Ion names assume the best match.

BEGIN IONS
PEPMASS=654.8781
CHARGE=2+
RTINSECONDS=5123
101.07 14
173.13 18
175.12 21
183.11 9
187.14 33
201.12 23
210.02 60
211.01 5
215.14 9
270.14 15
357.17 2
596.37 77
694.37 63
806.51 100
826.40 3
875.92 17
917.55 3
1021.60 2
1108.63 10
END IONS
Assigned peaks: 596.37: y6, 806.51: y8 +PL, 1021.60: y10 +SQ, 1108.63: y11 +S, 201.12: b2 +VT, 917.55: y9-NH3, 183.11: b2-H2O, 270.14: b3-H2O, 357.17: b4-H2O, 173.13: a2, 101.07: immonium Q
Best candidate: VTSSQPLPGPVVK, 0.90
PTMs: none; Elemental formula: C59H101N15O18; Monoisotopic mass: 1307.7449 Da; Precursor mass error: -2.5 ppm; Cleavages seen: 4 of 12; From protein: Motility protein fimV (fimV, Q88LE1); Order not fixed by the main ion series: V1-T2, S4-Q5, P6-L7, P8-K13

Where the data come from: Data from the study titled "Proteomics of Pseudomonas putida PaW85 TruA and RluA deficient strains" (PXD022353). Taxonomy: Pseudomonas putida KT2440. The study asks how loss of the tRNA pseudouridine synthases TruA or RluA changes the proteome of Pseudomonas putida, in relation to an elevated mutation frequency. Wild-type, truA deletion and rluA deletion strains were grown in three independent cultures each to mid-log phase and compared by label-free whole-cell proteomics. The sample: strain: PaW85 (KT2440 isogenic); material: whole cells; genotype: wild type; medium: M9 glucose + casamino acids; time: mid-log phase. Proteins were proteolysed with trypsin. MS/MS acquired on LTQ Orbitrap XL.